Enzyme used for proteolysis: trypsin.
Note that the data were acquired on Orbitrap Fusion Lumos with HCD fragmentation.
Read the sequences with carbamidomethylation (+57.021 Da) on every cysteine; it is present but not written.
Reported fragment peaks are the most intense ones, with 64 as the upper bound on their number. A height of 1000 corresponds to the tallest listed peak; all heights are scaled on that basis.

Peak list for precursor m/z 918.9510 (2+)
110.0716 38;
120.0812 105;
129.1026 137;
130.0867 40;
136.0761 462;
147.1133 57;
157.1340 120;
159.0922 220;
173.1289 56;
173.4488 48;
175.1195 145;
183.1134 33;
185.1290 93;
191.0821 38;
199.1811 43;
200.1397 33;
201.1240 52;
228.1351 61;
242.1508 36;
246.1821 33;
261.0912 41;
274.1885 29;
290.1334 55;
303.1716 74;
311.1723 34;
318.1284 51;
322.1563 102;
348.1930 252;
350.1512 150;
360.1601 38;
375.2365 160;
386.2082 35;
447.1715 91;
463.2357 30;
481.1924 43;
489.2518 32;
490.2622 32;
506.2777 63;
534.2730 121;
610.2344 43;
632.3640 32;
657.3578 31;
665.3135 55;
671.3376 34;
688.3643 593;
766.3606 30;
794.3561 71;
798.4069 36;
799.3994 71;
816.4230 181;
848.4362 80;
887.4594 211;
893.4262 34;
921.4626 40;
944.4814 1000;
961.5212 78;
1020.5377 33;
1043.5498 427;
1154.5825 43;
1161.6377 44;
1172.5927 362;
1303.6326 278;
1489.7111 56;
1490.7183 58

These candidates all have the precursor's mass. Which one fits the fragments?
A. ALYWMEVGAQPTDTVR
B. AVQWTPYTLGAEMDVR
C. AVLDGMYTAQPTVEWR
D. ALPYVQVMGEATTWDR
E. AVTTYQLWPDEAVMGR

Result: A, ALYWMEVGAQPTDTVR.

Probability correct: 99%
Ions assigned: 944.48: y9; 688.36: y6; 136.08: immonium Y; 1043.55: y10; 1172.59: y11; 1303.63: y12; 348.19: b3; 159.09: immonium W; 887.46: y8; 816.42: y7; 375.24: y3; 350.15: internal-YW; 175.12: y1; 534.27: b4; 157.13: a2; 322.16: internal-YW-28; 185.13: b2; 447.17: internal-WME; 794.36: b6; 799.40: y7-17; 506.28: a4; 228.14: internal-VGA; 1490.72: y13 iso1; 1489.71: y13; 173.13: internal-TV-28; 665.31: b5; 290.13: internal-WM-28; 201.12: internal-TV; 318.13: internal-WM; 610.23: internal-YWME; 481.19: internal-YWM; 1154.58: y11-18; 261.09: internal-ME; 360.16: internal-MEV; 798.41: y7-18; 671.34: y6-17; 893.43: b7; 183.11: internal-TV-18; 490.26: y4; 766.36: a6; 463.24: internal-LYW; 274.19: y2